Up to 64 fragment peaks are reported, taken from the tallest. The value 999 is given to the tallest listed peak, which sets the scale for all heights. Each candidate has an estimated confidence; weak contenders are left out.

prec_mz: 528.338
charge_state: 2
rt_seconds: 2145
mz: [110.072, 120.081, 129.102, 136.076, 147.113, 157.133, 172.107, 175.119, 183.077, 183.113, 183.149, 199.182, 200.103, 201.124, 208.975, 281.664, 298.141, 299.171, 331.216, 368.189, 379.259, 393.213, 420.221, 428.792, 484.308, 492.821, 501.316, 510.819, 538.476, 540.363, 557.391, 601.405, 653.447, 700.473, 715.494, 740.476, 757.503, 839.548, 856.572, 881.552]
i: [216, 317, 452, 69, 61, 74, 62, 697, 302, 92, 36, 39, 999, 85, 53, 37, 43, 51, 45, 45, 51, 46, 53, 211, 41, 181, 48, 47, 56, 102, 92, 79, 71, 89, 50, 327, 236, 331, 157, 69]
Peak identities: y1 +R 175.119; y2 +R 331.216; y4 +LI 557.391; y6 +SL 757.503; y6²⁺ 379.259; y7 +V 856.572; y7²⁺ 428.792; y8²⁺ +Q 492.821; b2 +AQ 200.103; b3 +V 299.171; b8 881.552; y4-NH3 540.363; y5-NH3 653.447; y6-NH3 740.476; y7-NH3 839.548; y8-NH3²⁺ 484.308; b2-NH3 183.077; b4-H2O 368.189; a2 172.107; internal SL-H2O 183.113; internal SL 201.124
Match: AQVSLLIRR (99%)
Mods: none; Intensity explained: 69%; Backbone bonds with an ion: 6 of 8; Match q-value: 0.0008; Source protein: Prohibitin-2 (PHB2, Q99623); Position in protein: 158-166; Precursor neutral mass: 1054.661 Da; Order not fixed by the main ion series: S4-L5

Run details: Source organism: Homo sapiens. Experimental condition: run type: fraction series; material: kidney cortex biopsy, pooled; fraction: gel slice 16. The digest was prepared with trypsin. Tandem mass spectra were obtained on Q Exactive HF.